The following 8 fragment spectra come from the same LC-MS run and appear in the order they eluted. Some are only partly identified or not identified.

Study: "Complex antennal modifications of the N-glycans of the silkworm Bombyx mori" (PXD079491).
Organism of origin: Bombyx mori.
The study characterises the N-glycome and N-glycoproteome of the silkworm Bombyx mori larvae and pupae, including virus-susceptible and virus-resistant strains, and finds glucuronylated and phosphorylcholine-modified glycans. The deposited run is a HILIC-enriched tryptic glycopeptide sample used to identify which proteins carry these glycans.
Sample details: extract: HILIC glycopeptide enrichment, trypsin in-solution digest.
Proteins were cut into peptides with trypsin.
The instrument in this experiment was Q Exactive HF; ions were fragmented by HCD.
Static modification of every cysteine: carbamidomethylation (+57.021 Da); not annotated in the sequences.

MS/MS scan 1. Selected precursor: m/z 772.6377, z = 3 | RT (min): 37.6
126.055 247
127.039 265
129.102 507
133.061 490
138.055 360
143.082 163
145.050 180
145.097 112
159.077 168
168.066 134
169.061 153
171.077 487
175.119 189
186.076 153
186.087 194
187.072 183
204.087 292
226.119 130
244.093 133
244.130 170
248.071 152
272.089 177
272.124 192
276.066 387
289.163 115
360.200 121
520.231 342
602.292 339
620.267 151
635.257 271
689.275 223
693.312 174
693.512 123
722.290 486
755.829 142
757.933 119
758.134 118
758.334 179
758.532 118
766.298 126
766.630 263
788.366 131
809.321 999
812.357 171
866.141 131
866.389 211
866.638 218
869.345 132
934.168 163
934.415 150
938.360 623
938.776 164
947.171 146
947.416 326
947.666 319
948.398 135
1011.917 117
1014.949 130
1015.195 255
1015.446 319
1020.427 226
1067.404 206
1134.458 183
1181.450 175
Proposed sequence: DCSSKPLCGENEESSDCANR picked at isotope +1
P(correct): 99%
Neutral mass: 2314.891 Da (M+1 peak)
Peak identities:
126.055 247 ?
127.039 265 ?
129.102 507 ?
133.061 490 ?
138.055 360 ?
143.082 163 ?
145.050 180 ?
145.097 112 ?
159.077 168 ?
168.066 134 ?
169.061 153 ?
171.077 487 ?
175.119 189 y1
186.076 153 ?
186.087 194 ?
187.072 183 ?
204.087 292 ?
226.119 130 ?
244.093 133 ?
244.130 170 ?
248.071 152 a2
272.089 177 ?
272.124 192 ?
276.066 387 b2
289.163 115 y2
360.200 121 y3
520.231 342 y4
602.292 339 ?
620.267 151 ?
635.257 271 y5
689.275 223 b12(2+)
693.312 174 ?
693.512 123 ?
722.290 486 y6
755.829 142 ?
757.933 119 ?
758.134 118 ?
758.334 179 ?
758.532 118 ?
766.298 126 prec-18(3+)
766.630 263 prec-17(3+)
788.366 131 b7
809.321 999 y7
812.357 171 ?
866.141 131 ?
866.389 211 ?
866.638 218 ?
869.345 132 y15(2+)
934.168 163 ?
934.415 150 ?
938.360 623 y8
938.776 164 ?
947.171 146 ?
947.416 326 ?
947.666 319 ?
948.398 135 b8
1011.917 117 y18-17(2+)
1014.949 130 ?
1015.195 255 ?
1015.446 319 ?
1020.427 226 y18(2+)
1067.404 206 y9
1134.458 183 b10
1181.450 175 y10

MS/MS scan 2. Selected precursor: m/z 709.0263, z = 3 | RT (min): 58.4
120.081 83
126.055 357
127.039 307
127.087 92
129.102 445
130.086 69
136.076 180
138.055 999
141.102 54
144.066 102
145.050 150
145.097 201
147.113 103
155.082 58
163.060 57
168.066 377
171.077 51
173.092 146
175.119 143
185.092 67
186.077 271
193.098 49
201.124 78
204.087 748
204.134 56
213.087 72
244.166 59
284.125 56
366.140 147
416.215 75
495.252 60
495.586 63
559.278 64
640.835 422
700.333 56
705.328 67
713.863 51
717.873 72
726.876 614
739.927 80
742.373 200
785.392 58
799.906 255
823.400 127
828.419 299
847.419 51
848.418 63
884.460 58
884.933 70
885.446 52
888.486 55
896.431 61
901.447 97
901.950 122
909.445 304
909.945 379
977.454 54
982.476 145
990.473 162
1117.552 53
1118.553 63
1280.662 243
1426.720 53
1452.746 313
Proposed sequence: KIDPSQGHVDTVSGTVSPDGK picked at isotope +1
P(correct): 40%
Other possibilities: KIDPSQ(+0.98)GHVDTVSGTVSPDGK (15%); none of these (45%)
Neutral mass: 2124.057 Da (M+1 peak)
Peak identities, taking the likeliest candidate:
120.081 83 ?
126.055 357 ?
127.039 307 ?
127.087 92 ?
129.102 445 y1-18
130.086 69 y1-17
136.076 180 ?
138.055 999 ?
141.102 54 ?
144.066 102 ?
145.050 150 ?
145.097 201 ?
147.113 103 y1
155.082 58 ?
163.060 57 ?
168.066 377 ?
171.077 51 ?
173.092 146 ?
175.119 143 ?
185.092 67 ?
186.077 271 ?
193.098 49 ?
201.124 78 ?
204.087 748 ?
204.134 56 y2
213.087 72 ?
244.166 59 ?
284.125 56 ?
366.140 147 ?
416.215 75 y4
495.252 60 ?
495.586 63 ?
559.278 64 ?
640.835 422 ?
700.333 56 ?
705.328 67 ?
713.863 51 ?
717.873 72 ?
726.876 614 ?
739.927 80 ?
742.373 200 y8-18
785.392 58 ?
799.906 255 ?
823.400 127 ?
828.419 299 ?
847.419 51 y9
848.418 63 y9 13C
884.460 58 ?
884.933 70 ?
885.446 52 ?
888.486 55 ?
896.431 61 ?
901.447 97 ?
901.950 122 ?
909.445 304 ?
909.945 379 ?
977.454 54 ?
982.476 145 ?
990.473 162 ?
1117.552 53 ?
1118.553 63 ?
1280.662 243 ?
1426.720 53 ?
1452.746 313 ?

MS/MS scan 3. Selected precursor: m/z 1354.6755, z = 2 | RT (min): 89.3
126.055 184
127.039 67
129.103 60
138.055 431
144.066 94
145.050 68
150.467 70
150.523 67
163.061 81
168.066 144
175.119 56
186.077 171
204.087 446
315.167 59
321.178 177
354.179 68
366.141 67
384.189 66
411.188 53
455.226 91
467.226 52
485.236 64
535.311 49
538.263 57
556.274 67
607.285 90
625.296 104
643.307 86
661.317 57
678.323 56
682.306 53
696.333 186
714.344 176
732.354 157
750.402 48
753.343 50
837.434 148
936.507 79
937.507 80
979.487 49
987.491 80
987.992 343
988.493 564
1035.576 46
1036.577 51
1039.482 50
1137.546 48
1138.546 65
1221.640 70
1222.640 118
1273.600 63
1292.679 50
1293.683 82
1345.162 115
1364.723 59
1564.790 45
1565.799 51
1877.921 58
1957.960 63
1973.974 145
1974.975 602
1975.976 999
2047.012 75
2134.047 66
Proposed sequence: AAATSTASAPPTDEAAAGEVVSSQTISSK picked at isotope +3
P(correct): 90%
Neutral mass: 2707.336 Da (M+3 peak)
Peak identities:
126.055 184 ?
127.039 67 ?
129.103 60 y1-18
138.055 431 ?
144.066 94 ?
145.050 68 ?
150.467 70 ?
150.523 67 ?
163.061 81 ?
168.066 144 ?
175.119 56 ?
186.077 171 ?
204.087 446 ?
315.167 59 b4
321.178 177 y3
354.179 68 ?
366.141 67 ?
384.189 66 b5-18
411.188 53 int PPTD
455.226 91 ?
467.226 52 ?
485.236 64 b6-18
535.311 49 y5
538.263 57 ?
556.274 67 b7-18
607.285 90 ?
625.296 104 ?
643.307 86 b8-18
661.317 57 b8
678.323 56 ?
682.306 53 ?
696.333 186 ?
714.344 176 b9-18
732.354 157 b9
750.402 48 y7
753.343 50 ?
837.434 148 y8
936.507 79 y9
937.507 80 y9 13C
979.487 49 ?
987.491 80 y20(2+)
987.992 343 y20(2+) 13C
988.493 564 y20(2+) 13C2
1035.576 46 y10
1036.577 51 y10 13C
1039.482 50 ?
1137.546 48 ?
1138.546 65 ?
1221.640 70 y12
1222.640 118 y12 13C
1273.600 63 ?
1292.679 50 y13
1293.683 82 y13 13C
1345.162 115 ?
1364.723 59 ?
1564.790 45 ?
1565.799 51 ?
1877.921 58 ?
1957.960 63 ?
1973.974 145 y20
1974.975 602 y20 13C
1975.976 999 y20 13C2
2047.012 75 ?
2134.047 66 ?

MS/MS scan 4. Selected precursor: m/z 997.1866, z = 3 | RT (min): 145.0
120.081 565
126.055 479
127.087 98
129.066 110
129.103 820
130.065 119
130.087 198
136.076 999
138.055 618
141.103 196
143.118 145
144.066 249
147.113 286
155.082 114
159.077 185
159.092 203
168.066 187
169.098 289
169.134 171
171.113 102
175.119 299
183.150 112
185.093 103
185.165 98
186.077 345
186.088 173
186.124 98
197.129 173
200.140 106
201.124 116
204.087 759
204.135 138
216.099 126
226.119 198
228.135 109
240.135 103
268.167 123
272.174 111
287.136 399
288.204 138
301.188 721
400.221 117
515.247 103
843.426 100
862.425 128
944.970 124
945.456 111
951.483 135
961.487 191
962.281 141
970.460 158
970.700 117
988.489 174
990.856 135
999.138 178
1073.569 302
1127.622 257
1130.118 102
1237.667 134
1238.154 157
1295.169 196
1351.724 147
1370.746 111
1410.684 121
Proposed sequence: TGQLDTNLGQQYSIVDKPIDTFGPVPGK picked at isotope +1
P(correct): 90%
Neutral mass: 2988.538 Da (M+1 peak)
Peak identities:
120.081 565 F immonium
126.055 479 ?
127.087 98 ?
129.066 110 ?
129.103 820 y1-18
130.065 119 ?
130.087 198 y1-17
136.076 999 Y immonium
138.055 618 ?
141.103 196 ?
143.118 145 ?
144.066 249 ?
147.113 286 y1
155.082 114 ?
159.077 185 b2
159.092 203 ?
168.066 187 ?
169.098 289 ?
169.134 171 ?
171.113 102 ?
175.119 299 ?
183.150 112 ?
185.093 103 ?
185.165 98 ?
186.077 345 ?
186.088 173 ?
186.124 98 y2-18
197.129 173 ?
200.140 106 ?
201.124 116 ?
204.087 759 ?
204.135 138 y2
216.099 126 ?
226.119 198 ?
228.135 109 ?
240.135 103 ?
268.167 123 ?
272.174 111 ?
287.136 399 b3
288.204 138 ?
301.188 721 y3
400.221 117 b4
515.247 103 b5
843.426 100 b8
862.425 128 ?
944.970 124 ?
945.456 111 ?
951.483 135 ?
961.487 191 ?
962.281 141 ?
970.460 158 ?
970.700 117 ?
988.489 174 ?
990.856 135 prec-18(3+)
999.138 178 ?
1073.569 302 y20(2+)
1127.622 257 y11
1130.118 102 y21(2+)
1237.667 134 y23(2+)
1238.154 157 ?
1295.169 196 b24(2+)
1351.724 147 y25(2+)
1370.746 111 y13
1410.684 121 ?

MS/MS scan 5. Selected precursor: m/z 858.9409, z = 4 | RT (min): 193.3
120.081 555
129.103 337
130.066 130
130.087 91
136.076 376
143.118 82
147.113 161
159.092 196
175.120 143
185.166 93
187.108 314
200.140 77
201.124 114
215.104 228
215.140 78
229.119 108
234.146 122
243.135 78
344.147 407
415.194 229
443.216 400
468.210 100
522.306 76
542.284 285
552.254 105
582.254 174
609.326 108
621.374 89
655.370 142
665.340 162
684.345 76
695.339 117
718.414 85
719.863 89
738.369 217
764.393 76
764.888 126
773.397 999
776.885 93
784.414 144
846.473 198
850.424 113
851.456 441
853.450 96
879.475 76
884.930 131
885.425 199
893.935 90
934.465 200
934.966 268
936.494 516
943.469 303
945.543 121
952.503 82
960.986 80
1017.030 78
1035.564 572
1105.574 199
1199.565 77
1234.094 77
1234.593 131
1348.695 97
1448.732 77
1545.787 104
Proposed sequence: VKWDHSLEWSVANFSVPPSGENIIEFDLSK picked at isotope +2
P(correct): 90%
Neutral mass: 3431.734 Da (M+2 peak)
Peak identities:
120.081 555 F immonium
129.103 337 y1-18
130.066 130 ?
130.087 91 y1-17
136.076 376 ?
143.118 82 ?
147.113 161 y1
159.092 196 W immonium
175.120 143 ?
185.166 93 ?
187.108 314 int SV
200.140 77 ?
201.124 114 int SL
215.104 228 ?
215.140 78 int LE-28
229.119 108 int DL
234.146 122 y2
243.135 78 int LE
344.147 407 ?
415.194 229 ?
443.216 400 ?
468.210 100 int PPSGE
522.306 76 ?
542.284 285 ?
552.254 105 ?
582.254 174 int PPSGEN
609.326 108 y5
621.374 89 ?
655.370 142 ?
665.340 162 ?
684.345 76 b11(2+)
695.339 117 ?
718.414 85 ?
719.863 89 b12(2+)
738.369 217 y6
764.393 76 y14-18(2+)
764.888 126 y14-17(2+)
773.397 999 y14(2+)
776.885 93 b13(2+)
784.414 144 ?
846.473 198 ?
850.424 113 b14(2+)
851.456 441 y7
853.450 96 ?
879.475 76 ?
884.930 131 b15-18(2+)
885.425 199 b15-17(2+)
893.935 90 b15(2+)
934.465 200 b16-18(2+)
934.966 268 b16-18(2+) 13C
936.494 516 ?
943.469 303 b16(2+)
945.543 121 ?
952.503 82 ?
960.986 80 ?
1017.030 78 ?
1035.564 572 ?
1105.574 199 ?
1199.565 77 ?
1234.094 77 b22(2+)
1234.593 131 b22(2+) 13C
1348.695 97 ?
1448.732 77 y13
1545.787 104 y14

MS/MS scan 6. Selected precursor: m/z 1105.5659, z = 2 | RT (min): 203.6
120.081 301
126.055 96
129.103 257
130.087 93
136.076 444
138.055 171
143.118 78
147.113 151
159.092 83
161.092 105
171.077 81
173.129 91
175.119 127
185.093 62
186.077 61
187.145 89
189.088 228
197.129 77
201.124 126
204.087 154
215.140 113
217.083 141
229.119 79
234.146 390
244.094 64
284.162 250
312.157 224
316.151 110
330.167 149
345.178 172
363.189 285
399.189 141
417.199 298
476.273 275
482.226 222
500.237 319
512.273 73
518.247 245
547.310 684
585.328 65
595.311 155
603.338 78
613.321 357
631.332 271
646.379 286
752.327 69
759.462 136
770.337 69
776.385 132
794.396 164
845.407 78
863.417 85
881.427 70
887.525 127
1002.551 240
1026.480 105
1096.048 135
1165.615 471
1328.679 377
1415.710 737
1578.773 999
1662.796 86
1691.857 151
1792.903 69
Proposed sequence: TSLDTIYSYYDQLVALESK picked at isotope +1
P(correct): 99%
Neutral mass: 2209.117 Da (M+1 peak)
Peak identities:
120.081 301 ?
126.055 96 ?
129.103 257 y1-18
130.087 93 y1-17
136.076 444 Y immonium
138.055 171 ?
143.118 78 ?
147.113 151 y1
159.092 83 ?
161.092 105 a2
171.077 81 b2-18
173.129 91 int SL-28
175.119 127 ?
185.093 62 ?
186.077 61 ?
187.145 89 int TI-28
189.088 228 b2
197.129 77 int TI-18
201.124 126 int SL
204.087 154 ?
215.140 113 int TI
217.083 141 int DT
229.119 79 int LD
234.146 390 y2
244.094 64 int DQ
284.162 250 b3-18
312.157 224 int LDT-18
316.151 110 int SLD
330.167 149 int LDT
345.178 172 y3-18
363.189 285 y3
399.189 141 b4-18
417.199 298 b4
476.273 275 y4
482.226 222 ?
500.237 319 b5-18
512.273 73 ?
518.247 245 b5
547.310 684 y5
585.328 65 ?
595.311 155 ?
603.338 78 a6
613.321 357 b6-18
631.332 271 b6
646.379 286 y6
752.327 69 ?
759.462 136 y7
770.337 69 ?
776.385 132 b7-18
794.396 164 b7
845.407 78 ?
863.417 85 b8-18
881.427 70 b8
887.525 127 y8
1002.551 240 y9
1026.480 105 b9-18
1096.048 135 prec-18(2+)
1165.615 471 y10
1328.679 377 y11
1415.710 737 y12
1578.773 999 y13
1662.796 86 b14
1691.857 151 y14
1792.903 69 y15

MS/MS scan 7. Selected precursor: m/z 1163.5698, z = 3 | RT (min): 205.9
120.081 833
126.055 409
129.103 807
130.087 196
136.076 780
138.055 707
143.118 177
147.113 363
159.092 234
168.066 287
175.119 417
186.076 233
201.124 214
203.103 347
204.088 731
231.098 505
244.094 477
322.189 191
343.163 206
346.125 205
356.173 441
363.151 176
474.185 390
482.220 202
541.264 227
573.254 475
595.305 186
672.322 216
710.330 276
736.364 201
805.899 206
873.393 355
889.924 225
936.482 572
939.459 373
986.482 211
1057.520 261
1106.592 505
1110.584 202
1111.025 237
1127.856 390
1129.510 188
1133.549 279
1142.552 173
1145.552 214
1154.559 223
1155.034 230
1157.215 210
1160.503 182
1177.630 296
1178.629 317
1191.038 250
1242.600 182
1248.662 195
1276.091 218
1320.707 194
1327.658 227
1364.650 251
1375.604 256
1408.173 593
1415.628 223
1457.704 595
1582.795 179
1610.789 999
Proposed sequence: FAHLSESLDEIHVDANVPWGEDTLFTLEFR picked at isotope +1
P(correct): 90%
Neutral mass: 3487.688 Da (M+1 peak)
Peak identities:
120.081 833 F immonium
126.055 409 ?
129.103 807 ?
130.087 196 ?
136.076 780 ?
138.055 707 ?
143.118 177 ?
147.113 363 ?
159.092 234 W immonium
168.066 287 ?
175.119 417 y1
186.076 233 ?
201.124 214 ?
203.103 347 ?
204.088 731 ?
231.098 505 ?
244.094 477 ?
322.189 191 y2
343.163 206 ?
346.125 205 int EDT
356.173 441 b3
363.151 176 ?
474.185 390 ?
482.220 202 ?
541.264 227 ?
573.254 475 ?
595.305 186 ?
672.322 216 ?
710.330 276 ?
736.364 201 ?
805.899 206 y13(2+)
873.393 355 ?
889.924 225 b16(2+)
936.482 572 ?
939.459 373 b17(2+)
986.482 211 ?
1057.520 261 ?
1106.592 505 ?
1110.584 202 ?
1111.025 237 ?
1127.856 390 ?
1129.510 188 b10
1133.549 279 ?
1142.552 173 ?
1145.552 214 ?
1154.559 223 ?
1155.034 230 ?
1157.215 210 ?
1160.503 182 ?
1177.630 296 ?
1178.629 317 ?
1191.038 250 ?
1242.600 182 b11
1248.662 195 ?
1276.091 218 ?
1320.707 194 ?
1327.658 227 y11
1364.650 251 ?
1375.604 256 ?
1408.173 593 ?
1415.628 223 ?
1457.704 595 y25-18(2+)
1582.795 179 ?
1610.789 999 y13

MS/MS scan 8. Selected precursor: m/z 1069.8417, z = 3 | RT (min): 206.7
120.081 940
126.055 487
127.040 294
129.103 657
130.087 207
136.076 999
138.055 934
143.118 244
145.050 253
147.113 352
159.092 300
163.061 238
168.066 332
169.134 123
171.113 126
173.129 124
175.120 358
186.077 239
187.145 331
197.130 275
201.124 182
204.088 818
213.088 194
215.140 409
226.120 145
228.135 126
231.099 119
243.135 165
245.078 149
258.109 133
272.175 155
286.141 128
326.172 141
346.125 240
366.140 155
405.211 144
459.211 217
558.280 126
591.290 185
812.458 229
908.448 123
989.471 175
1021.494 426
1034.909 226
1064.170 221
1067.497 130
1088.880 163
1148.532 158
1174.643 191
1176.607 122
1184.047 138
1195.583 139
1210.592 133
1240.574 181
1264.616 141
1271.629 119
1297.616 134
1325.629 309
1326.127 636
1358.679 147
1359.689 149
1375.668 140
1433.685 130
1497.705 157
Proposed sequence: LTEDVGLNAYYYYFHSHLPFWWNSGK
P(correct): 90%
Precursor error: +3.3 ppm; Neutral mass: 3206.503 Da; Cleavage: one end was not made by the enzyme
Peak identities:
120.081 940 F immonium
126.055 487 ?
127.040 294 ?
129.103 657 y1-18
130.087 207 y1-17
136.076 999 Y immonium
138.055 934 ?
143.118 244 ?
145.050 253 ?
147.113 352 y1
159.092 300 W immonium
163.061 238 ?
168.066 332 ?
169.134 123 ?
171.113 126 ?
173.129 124 ?
175.120 358 ?
186.077 239 ?
187.145 331 a2
197.130 275 b2-18
201.124 182 ?
204.088 818 ?
213.088 194 ?
215.140 409 b2
226.120 145 ?
228.135 126 ?
231.099 119 ?
243.135 165 ?
245.078 149 ?
258.109 133 ?
272.175 155 ?
286.141 128 ?
326.172 141 b3-18
346.125 240 int TED
366.140 155 ?
405.211 144 y4
459.211 217 b4
558.280 126 b5
591.290 185 y5
812.458 229 ?
908.448 123 ?
989.471 175 ?
1021.494 426 y8
1034.909 226 ?
1064.170 221 prec-17(3+)
1067.497 130 ?
1088.880 163 ?
1148.532 158 ?
1174.643 191 ?
1176.607 122 ?
1184.047 138 ?
1195.583 139 ?
1210.592 133 ?
1240.574 181 y19(2+)
1264.616 141 ?
1271.629 119 y10
1297.616 134 ?
1325.629 309 y21(2+)
1326.127 636 y21(2+) 13C
1358.679 147 y11
1359.689 149 y11 13C
1375.668 140 ?
1433.685 130 ?
1497.705 157 ?